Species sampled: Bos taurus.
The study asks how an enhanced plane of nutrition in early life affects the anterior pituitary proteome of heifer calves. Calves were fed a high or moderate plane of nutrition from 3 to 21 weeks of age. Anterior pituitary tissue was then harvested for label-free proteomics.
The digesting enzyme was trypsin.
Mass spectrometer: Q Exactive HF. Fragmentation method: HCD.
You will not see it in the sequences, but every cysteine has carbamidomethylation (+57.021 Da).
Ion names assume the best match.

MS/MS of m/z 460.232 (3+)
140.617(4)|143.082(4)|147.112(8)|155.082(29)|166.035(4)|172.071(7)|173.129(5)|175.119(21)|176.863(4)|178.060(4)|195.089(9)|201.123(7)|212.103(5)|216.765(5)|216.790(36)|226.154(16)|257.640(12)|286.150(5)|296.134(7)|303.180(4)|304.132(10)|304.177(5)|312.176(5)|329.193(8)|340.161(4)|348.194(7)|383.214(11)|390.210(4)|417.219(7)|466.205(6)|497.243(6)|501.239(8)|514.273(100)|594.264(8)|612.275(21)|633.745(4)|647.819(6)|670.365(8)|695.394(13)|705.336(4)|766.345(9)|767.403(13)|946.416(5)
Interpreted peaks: 175.119 = y1; 303.180 = y2; 417.219 = y3; 514.273 = y4; 257.640 = y4++; 670.365 = y6; 767.403 = y7; 195.089 = b2; 296.134 = b3; 612.275 = b6; 766.345 = b8; 286.150 = y2-NH3; 497.243 = y4-NH3; 466.205 = b5-H2O; 594.264 = b6-H2O; 155.082 = int. PG; 212.103 = int. PN; 340.161 = int. PNQ
Assignment: GHTSTQPGVPNQR, probability 99%
PTMs: none; Chemical formula: C56H91N21O20; Theoretical neutral mass: 1377.6749 Da; Protein: Basement membrane-specific heparan sulfate proteoglycan core protein (HSPG2, A0AAA9TDR0); Protein positions: 649-661; Protein's organism: Bos taurus